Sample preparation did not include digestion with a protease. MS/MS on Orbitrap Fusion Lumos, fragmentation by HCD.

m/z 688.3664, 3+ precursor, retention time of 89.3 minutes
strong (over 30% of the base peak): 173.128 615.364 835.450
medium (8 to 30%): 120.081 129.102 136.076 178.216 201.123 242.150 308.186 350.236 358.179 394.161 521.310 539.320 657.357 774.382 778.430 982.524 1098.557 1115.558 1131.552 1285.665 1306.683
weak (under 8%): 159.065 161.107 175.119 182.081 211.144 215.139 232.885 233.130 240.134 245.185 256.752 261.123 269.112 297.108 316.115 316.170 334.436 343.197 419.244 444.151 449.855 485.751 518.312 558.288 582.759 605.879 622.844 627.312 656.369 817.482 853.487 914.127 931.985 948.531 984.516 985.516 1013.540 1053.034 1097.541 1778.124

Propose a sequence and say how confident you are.
SIEDALKAADTIGYPVMIR
Chance of being right: 99%
Alternative assignments: nothing close

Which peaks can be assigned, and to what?
m/z 136.076: imm Y
m/z 173.128: a2
m/z 175.119: y1
m/z 201.123: b2
m/z 215.139: TI internal
m/z 233.130: YP-CO internal
m/z 261.123: YP internal
m/z 308.186: y5 2+
m/z 316.115: EDA internal
m/z 419.244: y3
m/z 518.312: y4
m/z 558.288: b11 2+
m/z 615.364: y5
m/z 778.430: y6
m/z 835.450: y7
m/z 931.985: y17 2+
m/z 948.531: y8
m/z 1097.541: b11-H2O
m/z 1115.558: b11
m/z 1285.665: b13
m/z 1306.683: y12

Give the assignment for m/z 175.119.
Identity of m/z 175.119: y1 - the last residue (R), charge 1+.

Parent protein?
Carbamoyl-phosphate synthase [ammonia], mitochondrial (CPS1, P31327), residues 569 to 587.